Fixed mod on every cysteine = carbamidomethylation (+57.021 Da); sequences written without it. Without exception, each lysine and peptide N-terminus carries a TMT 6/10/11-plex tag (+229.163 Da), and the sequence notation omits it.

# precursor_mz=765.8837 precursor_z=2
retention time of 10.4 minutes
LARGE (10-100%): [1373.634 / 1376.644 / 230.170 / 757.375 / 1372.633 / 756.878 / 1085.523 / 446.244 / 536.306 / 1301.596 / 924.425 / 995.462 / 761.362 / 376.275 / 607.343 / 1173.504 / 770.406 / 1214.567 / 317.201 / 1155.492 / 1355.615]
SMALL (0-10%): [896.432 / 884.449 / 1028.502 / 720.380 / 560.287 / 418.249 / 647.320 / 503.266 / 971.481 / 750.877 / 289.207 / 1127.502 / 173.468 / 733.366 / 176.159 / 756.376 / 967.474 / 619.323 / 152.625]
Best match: SEGGSNYACK, very strong
PTMs: only the fixed ones
Elemental formula: C58[13C]8H105N15[15N]2O22S
Explained intensity: 62%
Protein's organism: Chaetomium thermophilum
Precursor neutral mass: 1529.753 Da
Order not fixed by the main ion series: none
Peak labels:
230.170 tag ion
289.207 a1
317.201 b1
376.275 y1
418.249 a2
446.244 b2
503.266 b3
536.306 y2
560.287 b4
607.343 y3
619.323 a5
647.320 b5
733.366 a6
756.878 parent-H2O++
757.375 parent-NH3++
761.362 b6
770.406 y4
884.449 y5
896.432 a7
924.425 b7
971.481 y6
995.462 b8
1028.502 y7
1085.523 y8
1127.502 a9
1155.492 b9
1214.567 y9

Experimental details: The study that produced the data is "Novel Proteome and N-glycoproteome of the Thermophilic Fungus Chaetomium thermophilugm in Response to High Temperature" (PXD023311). Species: Thermochaetoides thermophila. Conditions of this sample: strain: CGMCC 3.17990; material: mycelium; medium: CCM medium; time: 3 days growth; temperature: 30, 50 and 55 °C mixed in one TMT set; fraction: 13. Digestion protease: trypsin. Mass spectrometer Q Exactive Plus, fragmentation HCD.